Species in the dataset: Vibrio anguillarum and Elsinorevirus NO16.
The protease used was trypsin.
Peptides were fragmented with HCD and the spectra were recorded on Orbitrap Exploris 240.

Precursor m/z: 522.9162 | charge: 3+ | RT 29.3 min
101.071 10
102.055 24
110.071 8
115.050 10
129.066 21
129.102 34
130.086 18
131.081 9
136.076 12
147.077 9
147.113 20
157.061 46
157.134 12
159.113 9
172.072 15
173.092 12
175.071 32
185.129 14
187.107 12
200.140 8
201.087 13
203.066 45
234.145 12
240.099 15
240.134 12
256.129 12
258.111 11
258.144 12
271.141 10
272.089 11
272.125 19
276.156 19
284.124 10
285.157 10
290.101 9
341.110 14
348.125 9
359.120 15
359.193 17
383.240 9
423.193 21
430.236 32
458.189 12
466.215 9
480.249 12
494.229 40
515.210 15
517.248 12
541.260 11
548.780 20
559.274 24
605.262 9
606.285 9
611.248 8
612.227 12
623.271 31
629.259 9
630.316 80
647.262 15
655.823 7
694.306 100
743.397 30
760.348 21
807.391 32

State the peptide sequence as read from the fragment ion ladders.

At charge 3+, a precursor m/z of 522.9162 gives a neutral mass of 1565.727 Da.

y ions read from the C-terminal end; the starting point is water plus a proton (19.018):
y1 147.113: +128.095 = K
y2 276.156: +129.043 = E
y3 423.193: +147.037 = M(+15.99)
y4 494.229: +71.036 = A
y5 623.271: +129.042 = E
y6 694.306: +71.035 = A
y7 807.391: +113.085 = L/I
From the last y ion to the whole peptide (MH+): 759.34 = a stretch that the mass alone does not identify

b ladder, read from the N-terminal end, beginning with a proton (1.007):
b2 203.066: +202.059 = a gap that fits A + M, or D + S (order open)
b3 290.101: +87.035 = S
b(n) 647.262: +357.161 = a stretch that the mass alone does not identify
b(n) 760.348: +113.086 = L/I

Putting the steps together: [202.059]S[357.161]LLAEAM[+15.9949]EK. This is not a full sequence. L stands for leucine or isoleucine, which have the same mass.

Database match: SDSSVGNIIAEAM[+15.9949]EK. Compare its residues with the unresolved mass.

202.059 Da is SD, whose residues add up to 202.059.
357.161 Da is SVGN, whose residues add up to 357.165.
Total: 1565.724 Da calculated, 1565.727 Da from the precursor.

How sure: confident
Assignments: imm. E 102.055, y1-H2O 129.102, y1-NH3 130.086, y1 147.113, int. IA-CO 157.134, int. SV-CO 159.113, int. GN 172.072, int. AE-CO 173.092, a2 175.071, int. IA 185.129, int. SV 187.107, int. AE 201.087, b2 203.066, y2-H2O 258.144, int. VGN 271.141, b3-H2O 272.089, int. AEA 272.125, y2 276.156, int. GNI 285.157, b3 290.101, int. EAM[+15.9949] 348.125, b4-H2O 359.120, y3-CH4SO 359.193, y3 423.193, b5-H2O 458.189, y4 494.229, b6-H2O 515.210, y5-CH4SO 559.274, y5-H2O 605.262, y5 623.271, b7-H2O 629.259, y12-H2O^2+ 630.316, b7 647.262, y6 694.306, y7-CH4SO 743.397, b8 760.348, y7 807.391